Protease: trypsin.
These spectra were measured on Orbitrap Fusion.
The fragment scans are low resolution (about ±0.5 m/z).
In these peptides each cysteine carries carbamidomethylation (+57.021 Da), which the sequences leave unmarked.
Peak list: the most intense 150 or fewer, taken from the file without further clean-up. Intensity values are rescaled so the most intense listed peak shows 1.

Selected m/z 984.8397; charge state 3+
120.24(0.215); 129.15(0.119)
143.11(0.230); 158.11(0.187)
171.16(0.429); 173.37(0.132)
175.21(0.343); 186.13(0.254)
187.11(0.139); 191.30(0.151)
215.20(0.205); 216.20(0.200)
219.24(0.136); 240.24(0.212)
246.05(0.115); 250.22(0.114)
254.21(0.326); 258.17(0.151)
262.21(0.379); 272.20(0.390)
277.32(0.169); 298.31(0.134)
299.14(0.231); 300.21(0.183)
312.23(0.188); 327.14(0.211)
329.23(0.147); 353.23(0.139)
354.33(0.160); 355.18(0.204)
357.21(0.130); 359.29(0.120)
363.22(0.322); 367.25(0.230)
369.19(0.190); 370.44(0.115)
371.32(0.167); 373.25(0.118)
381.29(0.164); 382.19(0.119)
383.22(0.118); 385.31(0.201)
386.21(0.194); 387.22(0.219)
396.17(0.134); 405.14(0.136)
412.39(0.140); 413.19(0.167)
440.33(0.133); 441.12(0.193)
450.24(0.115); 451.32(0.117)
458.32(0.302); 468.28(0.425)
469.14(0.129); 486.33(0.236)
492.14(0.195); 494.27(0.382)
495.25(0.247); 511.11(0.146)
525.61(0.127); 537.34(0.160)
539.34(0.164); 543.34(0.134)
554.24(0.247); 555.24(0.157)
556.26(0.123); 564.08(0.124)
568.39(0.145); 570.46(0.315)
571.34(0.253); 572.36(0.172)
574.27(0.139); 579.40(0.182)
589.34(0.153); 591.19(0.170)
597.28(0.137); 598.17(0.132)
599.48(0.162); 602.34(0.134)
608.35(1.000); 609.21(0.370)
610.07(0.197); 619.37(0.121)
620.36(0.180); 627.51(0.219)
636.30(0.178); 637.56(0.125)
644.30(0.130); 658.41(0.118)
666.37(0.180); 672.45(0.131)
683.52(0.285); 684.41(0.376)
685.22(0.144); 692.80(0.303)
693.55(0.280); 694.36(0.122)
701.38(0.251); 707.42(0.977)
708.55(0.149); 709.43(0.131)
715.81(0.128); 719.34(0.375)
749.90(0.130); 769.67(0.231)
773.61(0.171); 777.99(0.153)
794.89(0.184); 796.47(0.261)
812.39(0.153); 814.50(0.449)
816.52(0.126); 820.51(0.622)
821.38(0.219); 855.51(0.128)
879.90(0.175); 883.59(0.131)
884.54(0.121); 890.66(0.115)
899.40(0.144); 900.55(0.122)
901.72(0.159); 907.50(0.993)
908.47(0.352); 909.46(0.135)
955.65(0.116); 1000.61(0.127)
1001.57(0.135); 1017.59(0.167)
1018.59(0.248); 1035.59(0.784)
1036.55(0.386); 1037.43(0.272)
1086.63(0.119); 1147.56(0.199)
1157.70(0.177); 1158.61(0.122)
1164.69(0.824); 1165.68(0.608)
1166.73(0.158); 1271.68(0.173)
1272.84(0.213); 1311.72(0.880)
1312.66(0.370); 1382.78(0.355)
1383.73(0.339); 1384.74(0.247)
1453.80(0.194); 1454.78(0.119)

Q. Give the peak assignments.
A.
175.21  y1
262.21  y2
363.22  y3
171.16  b2
272.20  b3
385.31  b4
486.33  b5
701.38  b7
814.50  b8
1086.63  b11
1157.70  b12
1271.68  b13
692.80  b14^2+
777.99  b16^2+
158.11  y1-NH3
254.21  b3-H2O
367.25  b4-H2O
468.28  b5-H2O
796.47  b8-H2O
143.11  a2
120.24  immonium F
469.14  b5-H2O 13C
1158.61  b12 13C

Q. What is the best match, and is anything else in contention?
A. VATLTSQLSANANLVAAFEQSLVNM(ox)TSR, near certain, 99%

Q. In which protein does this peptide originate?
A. Neuron navigator 1 (Nav1, D4A5I4), residues 1372 to 1399; the same sequence is also encoded elsewhere (other genes: 1).

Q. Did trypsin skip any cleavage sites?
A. Missed cleavages: none.

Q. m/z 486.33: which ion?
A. m/z 486.33 represents b5, namely the first 5 residues (VATLT), charge 1+.